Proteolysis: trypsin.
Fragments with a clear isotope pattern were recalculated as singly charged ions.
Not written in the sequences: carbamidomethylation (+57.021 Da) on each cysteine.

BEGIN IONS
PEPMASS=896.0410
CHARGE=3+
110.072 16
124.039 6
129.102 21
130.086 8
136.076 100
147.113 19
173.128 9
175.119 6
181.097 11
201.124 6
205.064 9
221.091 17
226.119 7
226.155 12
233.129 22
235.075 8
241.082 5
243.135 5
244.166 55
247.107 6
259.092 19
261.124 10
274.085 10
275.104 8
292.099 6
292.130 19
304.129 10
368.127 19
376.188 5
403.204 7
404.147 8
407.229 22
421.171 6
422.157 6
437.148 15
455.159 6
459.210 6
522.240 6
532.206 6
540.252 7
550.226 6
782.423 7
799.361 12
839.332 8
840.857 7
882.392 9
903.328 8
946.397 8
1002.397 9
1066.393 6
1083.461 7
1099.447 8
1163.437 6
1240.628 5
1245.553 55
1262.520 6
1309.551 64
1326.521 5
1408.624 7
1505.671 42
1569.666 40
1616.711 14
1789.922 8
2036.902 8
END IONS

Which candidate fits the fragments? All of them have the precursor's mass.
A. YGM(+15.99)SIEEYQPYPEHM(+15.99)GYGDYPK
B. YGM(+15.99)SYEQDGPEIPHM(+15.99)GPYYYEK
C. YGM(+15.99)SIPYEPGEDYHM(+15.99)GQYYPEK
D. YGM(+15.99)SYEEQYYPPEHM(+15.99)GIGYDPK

It is A, YGM(+15.99)SIEEYQPYPEHM(+15.99)GYGDYPK. Matched ions (b and y): 11 for A, 4 for B, 4 for C and 5 for D.

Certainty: very strong
Assignments: 147.113: y1, 244.166: y2, 407.229: y3, 799.361: y7, 946.397: y8, 1083.461: y9, 1309.551: y11, 1569.666: y13, 221.091: b2, 368.127: b3, 455.159: b4, 129.102: y1-H2O, 130.086: y1-NH3, 226.155: y2-H2O, 1245.553: y11-CH4SO, 1408.624: y12-CH4SO, 1505.671: y13-CH4SO, 840.857: y14-NH3++, 304.129: b3-CH4SO, 437.148: b4-H2O, 1099.447: b9-H2O, 173.128: internal SI-CO, 201.124: internal SI, 205.064: internal GM(+15.99), 226.119: internal QP, 233.129: internal PY-CO, 235.075: internal M(+15.99)S, 241.082: internal EE-H2O, 243.135: internal IE, 259.092: internal EE, 261.124: internal PY, 292.130: internal YQ, 404.147: internal EEY-H2O, 421.171: internal EYQ, 422.157: internal EEY, 459.210: internal SIEE, 110.072: imm. H, 136.076: imm. Y